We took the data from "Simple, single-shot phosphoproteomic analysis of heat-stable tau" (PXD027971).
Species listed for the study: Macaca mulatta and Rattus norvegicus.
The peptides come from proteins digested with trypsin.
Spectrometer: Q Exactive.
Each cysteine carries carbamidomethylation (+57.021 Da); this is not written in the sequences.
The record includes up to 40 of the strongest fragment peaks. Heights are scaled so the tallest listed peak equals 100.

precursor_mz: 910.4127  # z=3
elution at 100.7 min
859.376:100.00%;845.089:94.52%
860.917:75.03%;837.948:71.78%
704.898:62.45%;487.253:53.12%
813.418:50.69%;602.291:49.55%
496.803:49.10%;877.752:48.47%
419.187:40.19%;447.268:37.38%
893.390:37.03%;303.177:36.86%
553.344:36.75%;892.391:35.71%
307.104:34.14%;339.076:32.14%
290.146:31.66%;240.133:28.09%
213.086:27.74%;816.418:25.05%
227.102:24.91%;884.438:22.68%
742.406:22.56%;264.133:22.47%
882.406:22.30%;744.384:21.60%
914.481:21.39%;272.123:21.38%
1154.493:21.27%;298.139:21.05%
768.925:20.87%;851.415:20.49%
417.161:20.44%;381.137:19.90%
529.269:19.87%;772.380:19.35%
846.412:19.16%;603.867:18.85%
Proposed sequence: RRPTPATLVLTSDQS[Phospho]S[Phospho]PEVDEDR (0.90)
Mods: phosphorylation on S15 and phosphorylation on S16; Molecular formula: C106H179N33O47P2; Monoisotopic mass: 2728.2106 Da; Explained intensity: 31%; Bond coverage: 9 of 22; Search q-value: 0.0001; Source protein: Protein phosphatase 1 regulatory subunit 1A (Ppp1r1a, P19103); Position in protein: 32-54; Precursor neutral mass: 2728.216 Da; Order taken from the database: R1-L8, S12-D13, P17-D20, D22-R23
Peak assignments:
ion	m/z
y2	290.146
y3	419.187
b8^2+	447.268
b9^2+	496.803
b10^2+	553.344
b11^2+	603.867
b13^2+	704.898
b14^2+	768.925
y7	859.376
precursor-H3PO4^3+	877.752